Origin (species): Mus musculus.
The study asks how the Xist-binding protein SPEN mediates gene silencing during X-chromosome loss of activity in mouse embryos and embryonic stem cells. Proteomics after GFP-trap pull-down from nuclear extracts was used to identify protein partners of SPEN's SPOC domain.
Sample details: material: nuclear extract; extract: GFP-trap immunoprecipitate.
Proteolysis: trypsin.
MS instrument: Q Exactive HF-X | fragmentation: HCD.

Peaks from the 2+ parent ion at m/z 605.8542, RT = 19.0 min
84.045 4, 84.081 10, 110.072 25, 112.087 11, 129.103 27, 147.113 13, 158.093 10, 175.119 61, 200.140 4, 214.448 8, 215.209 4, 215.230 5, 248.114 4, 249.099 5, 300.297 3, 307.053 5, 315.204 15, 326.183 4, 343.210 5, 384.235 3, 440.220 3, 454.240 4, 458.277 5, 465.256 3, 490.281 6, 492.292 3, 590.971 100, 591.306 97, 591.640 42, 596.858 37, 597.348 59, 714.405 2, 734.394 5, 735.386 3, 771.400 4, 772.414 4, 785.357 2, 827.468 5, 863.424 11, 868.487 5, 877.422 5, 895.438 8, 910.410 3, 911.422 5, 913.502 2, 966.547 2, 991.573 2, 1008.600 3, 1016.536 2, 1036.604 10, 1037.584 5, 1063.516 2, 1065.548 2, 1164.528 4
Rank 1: QVRIEKNPAR
Estimated probability: 90%
PTMs: none
Calculated mass: 1209.6942 Da
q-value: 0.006
Species: Mus musculus
Precursor neutral mass: 1209.694 Da
Stretches of unproven order: Q1-V2, I4-N7, P8-A9
Explained peaks: y1+ 175.119 | y3+ 343.210 | y7+ 827.468 | y8++ 492.292 | b3+ 384.235 | b7+ 868.487 | b9+ 1036.604 | y1-NH3+ 158.093 | y3-NH3+ 326.183 | y4-NH3+ 440.220 | y8-NH3+ 966.547 | a2+ 200.140 | a9+ 1008.600 | prec-H2O++ 596.858 | prec-NH3++ 597.348 | imm. E-H2O 84.045 | imm. K-NH3 84.081 | imm. R-NH3 112.087